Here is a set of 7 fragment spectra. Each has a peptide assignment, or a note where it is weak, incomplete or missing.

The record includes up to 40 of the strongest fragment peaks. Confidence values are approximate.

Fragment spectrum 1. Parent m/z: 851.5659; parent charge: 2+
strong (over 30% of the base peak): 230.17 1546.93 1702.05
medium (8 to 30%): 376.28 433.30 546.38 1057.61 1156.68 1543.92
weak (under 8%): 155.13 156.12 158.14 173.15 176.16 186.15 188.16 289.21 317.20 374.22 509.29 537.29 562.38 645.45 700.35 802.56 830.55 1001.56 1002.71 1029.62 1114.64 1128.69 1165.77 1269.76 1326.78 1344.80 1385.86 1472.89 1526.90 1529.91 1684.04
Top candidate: (tmt)-SK(tmt)GVPVISVK(tmt) picked at isotope +1 (confidence 50%)
Fragment assignments:
376.28  y1
562.38  y3
317.20  b1
830.55  b4
289.21  a1
802.56  a4
230.17  cleaved tag

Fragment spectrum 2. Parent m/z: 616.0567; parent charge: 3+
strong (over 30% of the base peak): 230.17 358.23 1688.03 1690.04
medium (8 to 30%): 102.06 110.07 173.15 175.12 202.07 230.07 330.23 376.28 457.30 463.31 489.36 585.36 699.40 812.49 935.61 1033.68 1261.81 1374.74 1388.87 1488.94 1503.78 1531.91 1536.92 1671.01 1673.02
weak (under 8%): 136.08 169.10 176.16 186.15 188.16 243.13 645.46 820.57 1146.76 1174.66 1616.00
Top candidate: (tmt)-QVQNLVNK(tmt)SK(tmt) picked at isotope +1 (confidence 99%)
Fragment assignments:
376.28  y1
463.31  y2
820.57  y3
1033.68  y5
1146.76  y6
1388.87  y8
358.23  b1
457.30  b2
585.36  b3
699.40  b4
812.49  b5
330.23  a1
230.17  cleaved tag

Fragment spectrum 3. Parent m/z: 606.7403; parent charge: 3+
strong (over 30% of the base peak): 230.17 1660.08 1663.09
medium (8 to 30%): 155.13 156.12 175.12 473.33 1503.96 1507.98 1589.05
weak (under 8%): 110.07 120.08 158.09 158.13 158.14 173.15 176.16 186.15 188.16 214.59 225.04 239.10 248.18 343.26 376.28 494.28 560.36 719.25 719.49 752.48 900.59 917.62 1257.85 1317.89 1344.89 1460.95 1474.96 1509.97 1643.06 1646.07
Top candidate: (tmt)-LK(tmt)AEK(tmt)SPK(tmt) picked at isotope +1 (confidence 85%)
Fragment assignments:
376.28  y1
473.33  y2
560.36  y3
917.62  y4
1474.96  y7
343.26  b1
900.59  b4
1257.85  b5
1344.89  b6
230.17  cleaved tag

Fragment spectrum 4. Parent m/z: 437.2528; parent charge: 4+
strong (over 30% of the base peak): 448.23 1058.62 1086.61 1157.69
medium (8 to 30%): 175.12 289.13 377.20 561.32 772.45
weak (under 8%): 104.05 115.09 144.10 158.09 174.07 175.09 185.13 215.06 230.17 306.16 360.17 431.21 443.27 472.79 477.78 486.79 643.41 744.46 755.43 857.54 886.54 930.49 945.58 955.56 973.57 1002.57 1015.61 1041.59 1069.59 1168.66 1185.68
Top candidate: K(tmt)REELSNVLAAMR (confidence 50%); (tmt)-KREELSNVLAAMR (confidence 45%)
Same sequence; the site is what is uncertain.
Fragment assignments (first sequence):
175.12  y1
306.16  y2
377.20  y3
448.23  y4
561.32  y5
643.41  b3
772.45  b4
443.27  b5 2+
486.79  b6 2+
1086.61  b7
1185.68  b8
158.09  y1-NH3
289.13  y2-NH3
360.17  y3-NH3
431.21  y4-NH3
755.43  b4-NH3
477.78  b6-H2O 2+
1069.59  b7-NH3
1168.66  b8-NH3
744.46  a4
1058.62  a7
1157.69  a8
185.13  int LA
104.05  imm. M
230.17  cleaved tag

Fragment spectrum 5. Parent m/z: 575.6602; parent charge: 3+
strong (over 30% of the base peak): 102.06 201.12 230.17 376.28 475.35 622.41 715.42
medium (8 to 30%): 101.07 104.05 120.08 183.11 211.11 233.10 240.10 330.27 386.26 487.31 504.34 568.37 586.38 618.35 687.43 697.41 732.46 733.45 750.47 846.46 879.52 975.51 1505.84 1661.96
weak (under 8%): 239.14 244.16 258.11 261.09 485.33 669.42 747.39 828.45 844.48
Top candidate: EVK(tmt)EMEQFVK(tmt) (confidence 99%)
Fragment assignments:
376.28  y1
475.35  y2
622.41  y3
750.47  y4
879.52  y5
586.38  b3
715.42  b4
846.46  b5
975.51  b6
732.46  y4-H2O
733.45  y4-NH3
211.11  b2-H2O
568.37  b3-H2O
697.41  b4-H2O
828.45  b5-H2O
102.06  a1
201.12  a2
687.43  a4
233.10  int EM-CO
240.10  int EQ-H2O
258.11  int EQ
261.09  int EM
487.31  int K(tmt)E
618.35  int K(tmt)EM
747.39  int K(tmt)EME
101.07  imm. Q
104.05  imm. M
120.08  imm. F
230.17  cleaved tag

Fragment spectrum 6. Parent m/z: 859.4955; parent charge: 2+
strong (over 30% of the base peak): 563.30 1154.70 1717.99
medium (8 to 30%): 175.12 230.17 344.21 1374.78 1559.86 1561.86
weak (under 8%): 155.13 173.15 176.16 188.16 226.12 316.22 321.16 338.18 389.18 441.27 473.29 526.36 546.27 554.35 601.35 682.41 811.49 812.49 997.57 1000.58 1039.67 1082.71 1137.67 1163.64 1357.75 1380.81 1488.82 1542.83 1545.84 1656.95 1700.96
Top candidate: (tmt)-NPLQK(tmt)DPQYR picked at isotope +1 (confidence 99%)
Fragment assignments:
175.12  y1
338.18  y2
563.30  y4
1163.64  y7
344.21  b1
441.27  b2
554.35  b3
682.41  b4
1039.67  b5
1154.70  b6
321.16  y2-NH3
546.27  y4-NH3
1137.67  b6-NH3
316.22  a1
526.36  a3
226.12  int PQ
389.18  int PQY
473.29  int K(tmt)D
601.35  int QK(tmt)D
811.49  int PLQK(tmt)D
230.17  cleaved tag
812.49  int PLQK(tmt)D iso1

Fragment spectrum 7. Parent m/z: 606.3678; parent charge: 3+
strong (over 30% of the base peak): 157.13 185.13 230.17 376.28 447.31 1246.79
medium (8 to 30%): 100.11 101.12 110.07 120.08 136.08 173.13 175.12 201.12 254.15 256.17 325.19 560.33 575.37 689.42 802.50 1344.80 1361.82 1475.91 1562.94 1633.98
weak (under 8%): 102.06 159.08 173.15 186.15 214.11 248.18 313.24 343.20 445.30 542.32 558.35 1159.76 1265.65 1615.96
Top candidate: ALASIDSK(tmt)LNQAK(tmt) (confidence 99%)
Fragment assignments:
376.28  y1
447.31  y2
575.37  y3
689.42  y4
802.50  y5
1159.76  y6
1246.79  y7
1361.82  y8
185.13  b2
256.17  b3
343.20  b4
558.35  y3-NH3
1344.80  y8-NH3
1615.96  y11-NH3
325.19  b4-H2O
157.13  a2
159.08  int AS
173.13  int SI-CO
201.12  int SI
445.30  int SK(tmt)
542.32  int DSK(tmt)-H2O
560.33  int DSK(tmt)
230.17  cleaved tag

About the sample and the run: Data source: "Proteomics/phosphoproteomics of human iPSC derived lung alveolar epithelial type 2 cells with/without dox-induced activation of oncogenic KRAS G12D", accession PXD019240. Taxon: Homo sapiens. Peptides were generated by digestion with trypsin. Note that the instrument was Q Exactive HF-X. Where isotope peaks gave a fragment's charge, it was converted to its singly charged m/z.